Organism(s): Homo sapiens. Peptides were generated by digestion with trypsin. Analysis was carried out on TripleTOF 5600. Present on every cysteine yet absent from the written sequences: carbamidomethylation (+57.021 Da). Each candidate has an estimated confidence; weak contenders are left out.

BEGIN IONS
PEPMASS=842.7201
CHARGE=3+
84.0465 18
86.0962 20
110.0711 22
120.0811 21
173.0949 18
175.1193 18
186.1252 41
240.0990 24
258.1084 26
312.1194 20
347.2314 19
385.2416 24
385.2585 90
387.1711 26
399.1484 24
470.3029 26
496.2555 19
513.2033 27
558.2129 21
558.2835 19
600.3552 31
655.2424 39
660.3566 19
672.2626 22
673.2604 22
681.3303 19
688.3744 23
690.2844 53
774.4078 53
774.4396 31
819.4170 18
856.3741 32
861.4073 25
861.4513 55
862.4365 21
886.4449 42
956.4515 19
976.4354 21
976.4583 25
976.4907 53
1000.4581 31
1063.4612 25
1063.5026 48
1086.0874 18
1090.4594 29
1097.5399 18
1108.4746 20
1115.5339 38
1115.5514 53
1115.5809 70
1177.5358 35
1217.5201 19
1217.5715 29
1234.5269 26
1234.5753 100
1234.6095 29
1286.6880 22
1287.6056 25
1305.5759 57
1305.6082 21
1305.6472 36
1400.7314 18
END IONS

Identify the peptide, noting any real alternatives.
{"EQFGNNPFSSLAGNSDSSSSQPLR": "99%"}

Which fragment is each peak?
y12 = 1234.5753, y3 = 385.2585, y8 = 861.4513, b6 = 690.2844, y7 = 774.4078, y10 = 1063.5026, y11 = 1177.5358, y5 = 600.3552, b10-H2O = 1090.4594, b2 = 258.1084, b3-H2O = 387.1711, y17-H2O²⁺ = 861.4073, y9 = 976.4583, y13-H2O = 1287.6056, b2-H2O = 240.0990, b6-NH3 = 673.2604, b6-H2O = 672.2626, y13 = 1305.6082, imm. F = 120.0811, b10 = 1108.4746, imm. L/I = 86.0962, y12-NH3 = 1217.5201, y1 = 175.1193

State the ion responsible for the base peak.
m/z 1234.5753 is identified as y12, representing the last 12 residues (GNSDSSSSQPLR), charge 1+.

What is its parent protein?
Ubiquilin-4 (UBQLN4, Q9NRR5), residues 299 to 322.

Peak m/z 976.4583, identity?
m/z 976.4583 is y9: the last 9 residues (DSSSSQPLR), charge 1+.